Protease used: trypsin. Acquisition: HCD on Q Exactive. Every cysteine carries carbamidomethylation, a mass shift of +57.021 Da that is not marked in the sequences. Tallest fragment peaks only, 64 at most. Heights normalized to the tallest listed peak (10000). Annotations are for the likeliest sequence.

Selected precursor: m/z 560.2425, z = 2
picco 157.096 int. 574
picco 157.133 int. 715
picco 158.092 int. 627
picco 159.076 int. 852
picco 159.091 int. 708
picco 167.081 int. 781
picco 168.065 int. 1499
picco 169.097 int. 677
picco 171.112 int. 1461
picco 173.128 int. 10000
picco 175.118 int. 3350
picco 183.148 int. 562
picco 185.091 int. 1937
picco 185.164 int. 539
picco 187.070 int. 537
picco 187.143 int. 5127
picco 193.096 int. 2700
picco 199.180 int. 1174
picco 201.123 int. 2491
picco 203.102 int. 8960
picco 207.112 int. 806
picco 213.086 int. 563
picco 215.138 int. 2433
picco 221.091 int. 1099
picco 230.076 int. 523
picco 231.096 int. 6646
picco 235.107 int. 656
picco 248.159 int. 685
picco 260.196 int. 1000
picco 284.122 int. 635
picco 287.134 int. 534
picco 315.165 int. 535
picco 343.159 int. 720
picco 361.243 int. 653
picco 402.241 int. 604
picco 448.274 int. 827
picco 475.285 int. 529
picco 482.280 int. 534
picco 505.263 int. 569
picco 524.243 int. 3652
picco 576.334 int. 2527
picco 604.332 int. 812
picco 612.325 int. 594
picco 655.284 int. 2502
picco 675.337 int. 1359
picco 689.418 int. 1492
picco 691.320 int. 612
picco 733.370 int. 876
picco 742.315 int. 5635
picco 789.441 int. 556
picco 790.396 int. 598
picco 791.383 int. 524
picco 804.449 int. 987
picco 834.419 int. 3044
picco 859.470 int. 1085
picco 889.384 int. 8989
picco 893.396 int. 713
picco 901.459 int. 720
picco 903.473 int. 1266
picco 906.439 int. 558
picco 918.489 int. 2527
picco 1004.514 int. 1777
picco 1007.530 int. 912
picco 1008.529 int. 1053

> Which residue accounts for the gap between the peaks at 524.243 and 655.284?
The spacing of 131.041 matches methionine (M), whose residue mass is 131.040.

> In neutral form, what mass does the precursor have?
It is 1118.470 Da, since (m/z − 1.00728) × 2 gives that value.

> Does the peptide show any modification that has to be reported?
Nope.

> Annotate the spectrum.
- 175.118: y1 +R
- 524.243: y4 +GYE
- 655.284: y5 +M
- 742.315: y6 +S
- 889.384: y7 +F
- 231.096: b2 +TE
- 158.092: y1-NH3
- 287.134: y2-NH3
- 213.086: b2-H2O
- 203.102: a2

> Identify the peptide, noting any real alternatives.
TEFSMGYER
Chance of being right: 0.99

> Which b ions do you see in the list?
b2.

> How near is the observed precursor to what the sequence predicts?
Theoretical m/z 560.2424; mass error +0.2 ppm.

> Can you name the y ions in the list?
y1, y4, y5, y6 and y7.